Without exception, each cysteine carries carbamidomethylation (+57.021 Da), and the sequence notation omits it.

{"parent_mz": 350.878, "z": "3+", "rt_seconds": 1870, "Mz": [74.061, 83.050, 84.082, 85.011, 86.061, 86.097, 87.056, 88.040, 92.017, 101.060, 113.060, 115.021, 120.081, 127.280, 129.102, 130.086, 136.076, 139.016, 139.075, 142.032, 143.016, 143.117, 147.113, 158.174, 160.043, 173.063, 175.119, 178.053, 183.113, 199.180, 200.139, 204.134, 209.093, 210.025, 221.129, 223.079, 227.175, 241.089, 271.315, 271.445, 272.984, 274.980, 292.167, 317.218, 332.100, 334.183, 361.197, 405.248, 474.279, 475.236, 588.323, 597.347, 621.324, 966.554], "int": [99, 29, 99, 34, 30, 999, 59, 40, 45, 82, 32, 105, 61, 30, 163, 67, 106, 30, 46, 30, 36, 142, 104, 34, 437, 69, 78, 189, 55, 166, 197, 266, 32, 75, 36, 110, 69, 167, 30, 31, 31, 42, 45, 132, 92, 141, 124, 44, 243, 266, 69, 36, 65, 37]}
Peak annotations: 147.11 is y1, 74.06 is y1 2+, 204.13 is y2, 317.22 is y3, 292.17 is b2, 405.25 is b3, 621.32 is b5, 129.10 is y1-H2O, 130.09 is y1-NH3, 84.08 is imm. K-NH3, 86.10 is imm. L/I, 88.04 is imm. D, 136.08 is imm. Y
Top hit: YKITDIIGK - 0.85
Molecular formula: C49H83N11O14; Theoretical neutral mass: 1049.6121 Da; Backbone bonds with an ion: 6 of 8; Residues the ladder does not order: Y1-K2, T4-D5

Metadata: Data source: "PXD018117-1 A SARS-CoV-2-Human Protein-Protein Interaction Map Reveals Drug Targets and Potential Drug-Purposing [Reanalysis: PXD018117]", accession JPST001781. Affinity-purification mass spectrometry was used to map physical interactions between 26 SARS-CoV-2 proteins, used as baits, and human host proteins in cultured human cells, to find druggable host factors. The enzyme used for digestion was trypsin. MS used: Q Exactive Plus.